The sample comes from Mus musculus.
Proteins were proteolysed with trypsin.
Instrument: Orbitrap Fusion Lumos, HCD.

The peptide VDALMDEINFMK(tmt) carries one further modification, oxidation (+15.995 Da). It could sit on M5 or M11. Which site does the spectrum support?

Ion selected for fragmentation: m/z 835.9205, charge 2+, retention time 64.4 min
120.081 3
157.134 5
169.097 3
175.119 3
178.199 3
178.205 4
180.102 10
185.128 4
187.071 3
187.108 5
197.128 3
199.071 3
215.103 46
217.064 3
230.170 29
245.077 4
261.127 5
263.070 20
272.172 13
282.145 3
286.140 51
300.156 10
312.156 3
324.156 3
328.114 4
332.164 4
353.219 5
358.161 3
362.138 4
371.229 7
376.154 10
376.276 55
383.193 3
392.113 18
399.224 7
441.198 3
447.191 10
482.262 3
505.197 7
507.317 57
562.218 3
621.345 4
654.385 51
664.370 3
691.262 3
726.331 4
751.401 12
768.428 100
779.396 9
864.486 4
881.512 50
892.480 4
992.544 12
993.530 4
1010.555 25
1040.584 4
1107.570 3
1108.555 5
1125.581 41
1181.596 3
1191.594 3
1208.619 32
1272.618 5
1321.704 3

The site is M5, and the peptide is written VDALM(ox)DEINFMK(tmt). When tested against y_2 at 507.317, y_3 at 654.385 and y_4 at 768.428, the placement at M5 holds and the placement at M11 does not.

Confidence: 0.99
Fragment annotation:
- y_1, 376.276
- y_2, 507.317
- y_3, 654.385
- y_4, 768.428
- y_5, 881.512
- y_6, 1010.555
- y_7, 1125.581
- y_8, 1272.618
- b_2, 215.103
- b_3, 286.140
- b_4, 399.224
- y_4-NH3, 751.401
- y_5-NH3, 864.486
- y_6-H2O, 992.544
- y_6-NH3, 993.530
- y_7-H2O, 1107.570
- y_7-NH3, 1108.555
- y_8-CH4SO, 1208.619
- y_9-CH4SO, 1321.704
- b_5-CH4SO, 482.262
- b_7-CH4SO, 726.331
- a_2, 187.108
- a_4, 371.229
- internal AL-CO, 157.134
- internal AL, 185.128
- internal DA, 187.071
- internal DE, 245.077
- internal LM(ox), 261.127
- internal M(ox)D, 263.070
- internal DAL, 300.156
- internal ALM(ox), 332.164
- internal DEI, 358.161
- internal LM(ox)D, 376.154
- internal M(ox)DE, 392.113
- internal DALM(ox), 447.191
- internal LM(ox)DE, 505.197
- immonium F, 120.081
- tag ion, 230.170